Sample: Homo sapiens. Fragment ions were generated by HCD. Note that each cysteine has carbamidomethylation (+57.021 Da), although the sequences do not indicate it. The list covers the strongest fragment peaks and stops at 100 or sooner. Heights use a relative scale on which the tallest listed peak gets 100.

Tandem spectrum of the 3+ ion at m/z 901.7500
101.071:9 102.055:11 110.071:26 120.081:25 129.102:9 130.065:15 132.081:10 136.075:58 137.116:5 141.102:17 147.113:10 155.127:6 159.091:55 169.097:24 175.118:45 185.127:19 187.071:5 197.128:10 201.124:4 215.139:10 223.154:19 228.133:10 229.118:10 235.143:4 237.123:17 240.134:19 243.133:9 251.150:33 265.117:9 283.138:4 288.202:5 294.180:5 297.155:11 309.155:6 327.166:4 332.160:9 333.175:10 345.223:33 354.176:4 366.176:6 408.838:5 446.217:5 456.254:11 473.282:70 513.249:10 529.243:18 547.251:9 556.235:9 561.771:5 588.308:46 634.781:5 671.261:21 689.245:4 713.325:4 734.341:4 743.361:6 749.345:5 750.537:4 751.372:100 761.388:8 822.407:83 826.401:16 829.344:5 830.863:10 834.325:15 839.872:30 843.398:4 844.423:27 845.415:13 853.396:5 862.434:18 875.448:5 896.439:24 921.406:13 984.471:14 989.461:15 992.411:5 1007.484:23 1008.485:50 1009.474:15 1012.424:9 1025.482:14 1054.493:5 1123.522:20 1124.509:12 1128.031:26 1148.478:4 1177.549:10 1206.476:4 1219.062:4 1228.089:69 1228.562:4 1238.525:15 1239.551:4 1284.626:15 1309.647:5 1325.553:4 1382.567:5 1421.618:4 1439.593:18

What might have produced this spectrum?
TYGPGATTIYPAAGGSDDWAYDQGIR
Confidence: very strong

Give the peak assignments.
751.372  y(6)
822.407  y(7)
473.282  y(4)
136.075  immonium Y
159.091  immonium W
1008.485  y(8)
588.308  y(5)
175.118  y(1)
345.223  y(3)
839.872  y(16) 2+
844.423  b(9)-H2O
169.097  PA internal
1007.484  b(10)-H2O
1123.522  y(9)
240.134  PAA internal
862.434  b(9)
529.243  b(6)-H2O
237.123  a(2)
141.102  PA-CO internal
1025.482  b(10)
921.406  y(17) 2+
297.155  PAAG internal
456.254  y(4)-NH3
830.863  y(16)-H2O 2+
197.128  TI-H2O internal
215.139  TI internal
101.071  immonium Q
332.160  YPA internal
547.251  b(6)
265.117  b(2)
749.345  b(8)
288.202  y(2)
734.341  y(6)-NH3
354.176  PAAGG internal
327.166  PGAT internal
283.138  GPGA internal

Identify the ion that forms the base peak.
m/z 751.372: y(6), the last 6 residues (YDQGIR), charge 1+.